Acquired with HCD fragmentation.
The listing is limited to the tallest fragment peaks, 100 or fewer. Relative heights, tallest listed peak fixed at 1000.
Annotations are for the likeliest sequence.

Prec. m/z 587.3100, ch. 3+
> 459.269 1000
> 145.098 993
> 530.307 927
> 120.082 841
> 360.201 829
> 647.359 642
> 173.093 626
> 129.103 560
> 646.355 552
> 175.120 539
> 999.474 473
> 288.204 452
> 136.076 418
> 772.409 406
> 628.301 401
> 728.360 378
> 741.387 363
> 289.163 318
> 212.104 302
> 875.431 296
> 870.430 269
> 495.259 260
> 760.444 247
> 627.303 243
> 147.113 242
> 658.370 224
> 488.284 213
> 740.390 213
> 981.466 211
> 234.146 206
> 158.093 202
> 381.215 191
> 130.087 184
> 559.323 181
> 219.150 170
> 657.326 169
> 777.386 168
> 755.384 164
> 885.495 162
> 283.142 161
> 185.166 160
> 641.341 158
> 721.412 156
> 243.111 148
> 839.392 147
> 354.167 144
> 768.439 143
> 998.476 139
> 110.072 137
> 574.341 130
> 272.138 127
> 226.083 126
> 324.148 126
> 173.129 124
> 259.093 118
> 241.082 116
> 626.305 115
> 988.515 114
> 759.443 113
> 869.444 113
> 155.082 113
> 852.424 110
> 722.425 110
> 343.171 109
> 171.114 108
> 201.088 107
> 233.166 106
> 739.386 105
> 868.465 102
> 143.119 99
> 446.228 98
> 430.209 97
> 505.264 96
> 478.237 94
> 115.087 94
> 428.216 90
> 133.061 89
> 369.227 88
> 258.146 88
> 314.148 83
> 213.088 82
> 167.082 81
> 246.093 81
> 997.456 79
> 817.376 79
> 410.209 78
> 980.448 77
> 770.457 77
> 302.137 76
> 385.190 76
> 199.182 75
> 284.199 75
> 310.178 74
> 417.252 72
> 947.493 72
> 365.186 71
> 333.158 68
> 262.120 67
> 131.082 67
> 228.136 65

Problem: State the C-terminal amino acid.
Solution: It is arginine (R).

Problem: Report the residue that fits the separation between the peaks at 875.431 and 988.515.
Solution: A residue mass of 113.084, that of leucine or isoleucine (L/I), matches the observed gap of 113.084.

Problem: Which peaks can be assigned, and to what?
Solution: 175.120 y(1); 289.163 y(3); 360.201 y(4); 459.269 y(5); 530.307 y(6); 658.370 y(7); 772.409 y(8); 885.495 y(9); 258.146 b(2); 446.228 b(4); 657.326 b(6); 728.360 b(7); 875.431 b(8); 988.515 b(9); 158.093 y(1)-NH3; 272.138 y(3)-NH3; 343.171 y(4)-NH3; 641.341 y(7)-NH3; 755.384 y(8)-NH3; 868.465 y(9)-NH3; 428.216 b(4)-H2O; 228.136 VAG internal; 283.142 PNA internal; 314.148 NQA internal; 333.158 NAF internal; 430.209 PNAF internal; 120.082 F immonium

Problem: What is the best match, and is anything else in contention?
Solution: KETSPNAFLNQAVAGGR
How sure: 0.99

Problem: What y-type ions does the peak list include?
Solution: y1, y3, y4, y5, y6, y7, y8 and y9.

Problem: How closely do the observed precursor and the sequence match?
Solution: Error in ppm: +3.9 (calculated m/z 587.3077).

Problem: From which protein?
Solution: Phospholipase B1, membrane-associated (PLB1, Q6P1J6), residues 460 to 476.

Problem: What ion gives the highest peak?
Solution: m/z 459.269 = y(5); the last 5 residues (VAGGR), charge 1+.